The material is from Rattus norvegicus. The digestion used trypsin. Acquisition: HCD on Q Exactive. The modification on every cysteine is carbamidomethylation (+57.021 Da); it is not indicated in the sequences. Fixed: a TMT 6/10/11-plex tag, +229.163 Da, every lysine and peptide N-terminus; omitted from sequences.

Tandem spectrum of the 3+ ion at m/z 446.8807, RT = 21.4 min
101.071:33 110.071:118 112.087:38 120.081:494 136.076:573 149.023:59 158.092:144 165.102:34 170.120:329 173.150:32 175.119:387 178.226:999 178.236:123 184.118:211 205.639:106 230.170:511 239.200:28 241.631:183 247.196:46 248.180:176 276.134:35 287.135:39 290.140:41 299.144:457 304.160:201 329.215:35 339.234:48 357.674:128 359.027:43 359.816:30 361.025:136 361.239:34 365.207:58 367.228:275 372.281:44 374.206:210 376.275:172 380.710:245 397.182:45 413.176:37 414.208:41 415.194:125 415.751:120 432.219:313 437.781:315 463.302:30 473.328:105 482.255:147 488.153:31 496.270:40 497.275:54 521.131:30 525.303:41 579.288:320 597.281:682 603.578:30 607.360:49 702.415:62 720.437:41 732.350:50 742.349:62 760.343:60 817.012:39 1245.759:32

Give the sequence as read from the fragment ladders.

The precursor ion (m/z 446.8807, charge 3+) has a neutral mass of 1337.620 Da.

The y-ion series, read from the C-terminus, with a start of 19.018 (water plus a proton):
y1 175.119: +156.101 = R
y2 304.160: +129.041 = E
y3 432.219: +128.059 = Q
y4 579.288: +147.069 = F
y5 742.349: +163.061 = Y
Delta (MH+ - last y): 596.28 = an unresolved gap

From a start of one proton (1.007), the b ions read from the N-terminal end:
b1 367.228: +366.221 = H with the terminal +229.16
b2 482.255: +115.027 = D
b3 597.281: +115.026 = D
b4 760.343: +163.062 = Y

Peptide match HDDYFQER; calc. mass 1337.620 Da.

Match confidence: 0.99
Interpreted peaks: y1 175.119, y2 304.160, y3 432.219, y4 579.288, y5 742.349, b1 367.228, b1++ 184.118, b2 482.255, b2++ 241.631, b3 597.281, b3++ 299.144, b4 760.343, y1-NH3 158.092, y2-NH3 287.135, y3-H2O 414.208, y3-NH3 415.194, b3-H2O++ 290.140, a1 339.234, a4 732.350, int. FQ 276.134, immonium Q 101.071, immonium H 110.071, immonium R-NH3 112.087, immonium F 120.081, immonium Y 136.076, intact tag 230.170